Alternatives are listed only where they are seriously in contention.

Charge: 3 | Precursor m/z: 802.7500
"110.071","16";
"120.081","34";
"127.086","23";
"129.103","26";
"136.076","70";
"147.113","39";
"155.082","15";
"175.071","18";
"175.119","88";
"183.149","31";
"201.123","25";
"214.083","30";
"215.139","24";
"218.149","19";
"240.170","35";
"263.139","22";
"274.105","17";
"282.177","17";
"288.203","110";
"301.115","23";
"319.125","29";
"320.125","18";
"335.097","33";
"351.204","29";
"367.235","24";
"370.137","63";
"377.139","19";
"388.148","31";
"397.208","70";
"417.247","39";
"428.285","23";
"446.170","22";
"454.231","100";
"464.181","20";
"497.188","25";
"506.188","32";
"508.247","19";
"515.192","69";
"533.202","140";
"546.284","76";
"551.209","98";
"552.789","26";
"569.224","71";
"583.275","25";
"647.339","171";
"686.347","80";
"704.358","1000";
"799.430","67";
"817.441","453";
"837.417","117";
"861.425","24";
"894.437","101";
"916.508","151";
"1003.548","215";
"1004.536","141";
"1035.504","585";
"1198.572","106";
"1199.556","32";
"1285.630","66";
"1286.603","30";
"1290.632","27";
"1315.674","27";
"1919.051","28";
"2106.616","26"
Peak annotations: 175.119 is y1, 288.203 is y2, 417.247 is y3, 546.284 is y4, 647.339 is y5, 704.358 is y6, 817.441 is y7, 916.508 is y8, 1003.548 is y9, 508.247 is b5, 837.417 is b8, 894.437 is b9, 552.789 is b11++, 1290.632 is b13, 686.347 is y6-H2O, 799.430 is y7-H2O, 127.086 is internal-GP-CO, 155.082 is internal-GP, 201.123 is internal-SI, 397.208 is internal-IEGP, 110.071 is immonium H
ID: GLEHASIEGPIAN[Deamidated]LSVLGTEELR (probable, 90%)
Molecular formula: C104H172N28O37 | Calculated mass: 2405.2438 Da | Intensity explained: 55% | Bond coverage: 14 of 22 | Neutral mass: 2405.228 Da | Stretches of unproven order: G1-A5, S6-E8, P10-I11, A12-N13

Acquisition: This one is from Homo sapiens. Fragmentation | HCD.